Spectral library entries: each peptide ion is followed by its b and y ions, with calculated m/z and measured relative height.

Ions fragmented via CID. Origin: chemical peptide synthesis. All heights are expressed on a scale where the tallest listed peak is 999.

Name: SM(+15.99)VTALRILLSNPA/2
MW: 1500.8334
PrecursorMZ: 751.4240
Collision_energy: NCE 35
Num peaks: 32
235.075 6 b2
301.151 182 y3
334.143 22 b3
388.183 236 y4
388.210 236 b7(2+)
435.191 16 b4
442.272 17 y8(2+)
498.814 15 y9(2+)
501.267 460 y5
501.294 460 b9(2+)
506.228 21 b5
534.332 20 y10(2+)
557.836 84 b10(2+)
584.856 34 y11(2+)
601.352 78 b11(2+)
614.351 146 y6
619.312 52 b6
634.390 49 y12(2+)
658.374 183 b12(2+)
706.900 617 b13(2+)
727.435 91 y7
775.413 73 b7
883.536 79 y8
888.497 178 b8
996.620 62 y9
1001.581 906 b9
1067.657 23 y10
1114.665 999 b10
1168.705 45 y11
1201.697 543 b11
1267.773 14 y12
1315.740 760 b12

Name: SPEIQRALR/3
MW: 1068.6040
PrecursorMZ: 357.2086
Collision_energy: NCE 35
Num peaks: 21
175.119 31 y1
180.124 1 y3(2+)
185.092 73 b2
258.174 55 y4(2+)
288.203 20 y2
314.135 50 b3
322.204 163 y5(2+)
356.193 1 b6(2+)
359.240 4 y3
378.746 344 y6(2+)
391.711 6 b7(2+)
427.219 11 b4
443.267 999 y7(2+)
448.253 14 b8(2+)
491.793 278 y8(2+)
515.341 1 y4
555.277 2 b5
643.400 1 y5
711.378 3 b6
756.484 1 y6
782.416 1 b7

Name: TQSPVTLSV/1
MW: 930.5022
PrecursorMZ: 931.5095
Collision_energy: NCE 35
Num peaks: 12
317.146 18 b3
318.202 2 y3
414.198 7 b4
419.250 13 y4
513.267 127 b5
518.318 5 y5
614.314 81 b6
615.371 447 y6
702.403 310 y7
727.398 999 b7
814.430 465 b8
830.462 7 y8

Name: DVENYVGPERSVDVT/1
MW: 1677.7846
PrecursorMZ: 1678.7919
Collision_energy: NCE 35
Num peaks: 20
520.261 1 y5
621.251 4 b5
676.362 35 y6
720.320 3 b6
777.341 2 b7
805.405 3 y7
874.394 1 b8
902.458 8 y8
959.479 18 y9
1003.437 10 b9
1058.548 11 y10
1159.538 32 b10
1221.611 20 y11
1246.570 17 b11
1335.654 148 y12
1345.638 159 b12
1460.665 999 b13
1464.697 14 y13
1559.734 78 b14
1563.765 340 y14

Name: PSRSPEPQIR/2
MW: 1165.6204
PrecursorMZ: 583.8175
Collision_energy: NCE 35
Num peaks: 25
175.119 50 y1
185.092 11 b2
263.143 14 b5(2+)
288.203 16 y2
341.193 117 b3
370.208 4 y6(2+)
376.190 19 b7(2+)
413.725 6 y7(2+)
416.262 12 y3
428.225 74 b4
440.220 83 b8(2+)
491.775 33 y8(2+)
496.762 119 b9(2+)
513.314 999 y4
525.278 145 b5
535.291 64 y9(2+)
642.357 9 y5
654.321 795 b6
739.410 281 y6
751.373 14 b7
826.442 369 y7
879.432 100 b8
982.543 2 y8
992.516 151 b9
1069.575 1 y9

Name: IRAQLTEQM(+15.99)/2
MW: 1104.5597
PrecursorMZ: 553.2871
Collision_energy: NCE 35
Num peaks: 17
166.053 161 y1
270.192 186 b2
294.112 320 y2
341.230 60 b3
342.214 9 b6(2+)
423.154 155 y3
469.288 431 b4
470.764 144 b8(2+)
524.202 809 y4
582.372 999 b5
637.286 278 y5
683.420 752 b6
765.345 33 y6
812.462 779 b7
836.382 289 y7
940.521 849 b8
992.483 9 y8

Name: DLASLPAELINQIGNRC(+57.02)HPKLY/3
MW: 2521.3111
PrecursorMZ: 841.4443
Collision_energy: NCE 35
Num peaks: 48
295.165 2 y2
300.155 23 b3
329.190 1 y5(2+)
387.187 29 b4
409.205 2 y6(2+)
423.260 2 y3
487.255 2 y7(2+)
500.271 46 b5
520.313 16 y4
544.277 3 y8(2+)
572.788 7 y9(2+)
597.324 3 b6
629.330 6 y10(2+)
657.372 3 y5
668.361 3 b7
750.380 25 y12(2+)
797.404 21 b8
806.922 31 y13(2+)
817.403 3 y6
853.465 1 b16(2+)
863.464 25 y14(2+)
910.488 4 b9
927.986 15 y15(2+)
933.481 2 b17(2+)
963.504 32 y16(2+)
973.504 2 y7
1002.010 33 b18(2+)
1012.031 999 y17(2+)
1023.572 4 b10
1050.536 2 b19(2+)
1068.573 270 y18(2+)
1087.547 1 y8
1112.089 598 y19(2+)
1114.584 18 b20(2+)
1137.615 1 b11
1144.568 3 y9
1147.607 610 y20(2+)
1171.126 4 b21(2+)
1204.149 1 y21(2+)
1257.652 1 y10
1265.674 1 b12
1378.758 2 b13
1385.711 1 y11
1435.779 1 b14
1499.754 1 y12
1549.822 1 b15
1612.838 1 y13
1705.923 1 b16

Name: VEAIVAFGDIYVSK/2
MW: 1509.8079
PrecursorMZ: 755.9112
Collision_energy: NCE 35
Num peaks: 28
229.118 141 b2
234.145 46 y2
300.155 184 b3
333.213 105 y3
391.208 39 y7(2+)
413.239 268 b4
496.277 344 y4
500.261 44 y9(2+)
512.308 257 b5
583.345 567 b6
606.337 147 y11(2+)
609.361 344 y5
641.856 489 y12(2+)
706.377 153 y13(2+)
724.388 393 y6
730.413 716 b7
781.409 999 y7
787.435 120 b8
902.462 81 b9
928.477 917 y8
999.515 990 y9
1015.546 278 b10
1098.583 712 y10
1178.609 227 b11
1211.667 160 y11
1277.678 352 b12
1282.704 121 y12
1364.710 152 b13

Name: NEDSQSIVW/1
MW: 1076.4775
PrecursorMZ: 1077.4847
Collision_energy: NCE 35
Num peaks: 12
359.120 21 b3
417.250 3 y3
446.152 30 b4
504.282 14 y4
574.210 73 b5
632.340 12 y5
661.242 64 b6
719.372 17 y6
774.326 441 b7
834.399 13 y7
873.395 999 b8
963.442 6 y8

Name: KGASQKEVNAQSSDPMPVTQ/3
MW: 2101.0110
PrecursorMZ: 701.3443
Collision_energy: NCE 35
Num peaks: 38
248.124 71 y2
257.161 7 b3
344.193 2 b4
347.193 2 y3
365.198 1 b7(2+)
414.732 7 b8(2+)
444.245 216 y4
472.251 15 b5
507.272 12 b10(2+)
571.302 66 b11(2+)
575.286 8 y5
600.346 55 b6
658.334 50 b13(2+)
672.339 61 y6
729.389 7 b7
764.374 5 b15(2+)
787.365 31 y7
815.891 6 y15(2+)
828.457 6 b8
829.894 999 b16(2+)
874.398 10 y8
878.420 16 b17(2+)
879.920 9 y16(2+)
923.436 36 y17(2+)
927.954 708 b18(2+)
942.500 8 b9
961.430 15 y9
978.478 494 b19(2+)
987.465 25 y19(2+)
1013.537 30 b10
1089.488 20 y10
1141.596 28 b11
1160.525 5 y11
1228.628 2 b12
1274.568 16 y12
1315.660 1 b13
1373.637 1 y13
1430.687 3 b14

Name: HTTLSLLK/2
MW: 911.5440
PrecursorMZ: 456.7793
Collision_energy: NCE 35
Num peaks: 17
147.113 192 y1
227.126 9 b4(2+)
239.114 414 b2
260.197 319 y2
287.202 8 y5(2+)
327.184 13 b6(2+)
337.726 1 y6(2+)
340.162 24 b3
373.281 31 y3
388.250 11 y7(2+)
460.313 12 y4
540.278 58 b5
573.397 113 y5
653.362 335 b6
674.445 999 y6
766.446 434 b7
775.492 981 y7

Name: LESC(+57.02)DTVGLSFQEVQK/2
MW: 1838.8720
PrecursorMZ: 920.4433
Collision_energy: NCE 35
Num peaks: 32
275.171 10 y2
330.166 10 b3
374.240 26 y3
490.197 6 b4
503.282 70 y4
518.277 5 y9(2+)
567.811 2 y10(2+)
605.224 61 b5
618.335 1 y11(2+)
631.341 81 y5
706.271 42 b6
755.864 21 y13(2+)
778.409 204 y6
799.380 164 y14(2+)
805.340 228 b7
862.361 46 b8
863.901 21 y15(2+)
865.441 719 y7
975.445 188 b9
978.525 124 y8
1035.547 999 y9
1062.477 53 b10
1134.615 147 y10
1209.546 20 b11
1235.663 108 y11
1337.604 47 b12
1350.690 48 y12
1466.647 31 b13
1510.721 19 y13
1565.715 51 b14
1597.753 29 y14
1693.774 49 b15

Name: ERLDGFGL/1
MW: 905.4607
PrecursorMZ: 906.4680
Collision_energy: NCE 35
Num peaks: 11
286.151 60 b2
336.192 14 y3
393.213 5 y4
399.235 31 b3
508.240 10 y5
514.262 999 b4
571.283 25 b5
621.324 15 y6
718.352 42 b6
775.373 233 b7
777.425 448 y7

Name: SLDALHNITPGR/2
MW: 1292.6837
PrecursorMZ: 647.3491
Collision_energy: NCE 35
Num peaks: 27
201.123 26 b2
232.140 19 y2
316.150 130 b3
329.188 443 y6(2+)
329.193 443 y3
376.190 4 b7(2+)
387.187 144 b4
397.717 295 y7(2+)
430.241 494 y4
454.259 87 y8(2+)
483.256 16 b9(2+)
489.778 247 y9(2+)
500.271 73 b5
543.325 266 y5
547.291 377 y10(2+)
603.833 25 y11(2+)
637.330 258 b6
657.368 617 y6
751.373 202 b7
794.427 999 y7
864.457 370 b8
907.511 179 y8
965.505 335 b9
978.548 42 y9
1062.558 8 b10
1093.575 72 y10
1119.579 19 b11